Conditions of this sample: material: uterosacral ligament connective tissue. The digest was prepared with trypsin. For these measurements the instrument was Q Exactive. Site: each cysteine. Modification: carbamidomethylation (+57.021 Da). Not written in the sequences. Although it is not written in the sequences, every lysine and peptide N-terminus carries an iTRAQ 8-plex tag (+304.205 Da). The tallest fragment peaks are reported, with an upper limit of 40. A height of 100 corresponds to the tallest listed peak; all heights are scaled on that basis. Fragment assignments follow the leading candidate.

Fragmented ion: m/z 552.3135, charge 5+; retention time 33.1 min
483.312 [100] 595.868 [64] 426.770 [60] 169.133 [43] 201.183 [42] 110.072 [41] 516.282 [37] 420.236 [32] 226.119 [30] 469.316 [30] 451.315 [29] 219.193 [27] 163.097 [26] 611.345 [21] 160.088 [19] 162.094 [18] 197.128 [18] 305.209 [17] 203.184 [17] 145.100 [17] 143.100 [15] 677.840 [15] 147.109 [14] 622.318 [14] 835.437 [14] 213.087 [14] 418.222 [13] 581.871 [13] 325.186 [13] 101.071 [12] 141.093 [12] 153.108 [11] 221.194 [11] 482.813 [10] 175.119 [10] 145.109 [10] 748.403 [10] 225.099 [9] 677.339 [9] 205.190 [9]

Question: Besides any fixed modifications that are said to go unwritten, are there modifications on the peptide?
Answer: None.

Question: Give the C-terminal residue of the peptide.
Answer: K, that is, lysine.

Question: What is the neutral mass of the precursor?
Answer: 2756.531 Da, from (m/z − 1.00728) × 5.

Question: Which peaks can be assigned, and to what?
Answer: {"451.315": "y1 +K", "611.345": "y2 +C", "748.403": "y3 +H", "835.437": "y4 +S", "418.222": "y4²⁺", "516.282": "y6²⁺ +PV", "622.318": "y8²⁺ +PD", "420.236": "b1 +D", "426.770": "b2²⁺ +K", "483.312": "b3²⁺ +L", "595.868": "b5²⁺ +PQ", "677.339": "y9-H2O²⁺", "677.840": "y9-NH3²⁺", "169.133": "internal PV-CO", "197.128": "internal PV", "213.087": "internal PD", "225.099": "internal SH", "226.119": "internal PQ", "325.186": "internal QPV", "101.071": "imm. Q", "110.072": "imm. H", "305.209": "tag ion"}

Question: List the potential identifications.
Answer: DKLPQPVQPDPVSHCK
Conf.: very strong
Other contenders: none

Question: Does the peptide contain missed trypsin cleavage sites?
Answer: 1, on the C-terminal side of K2.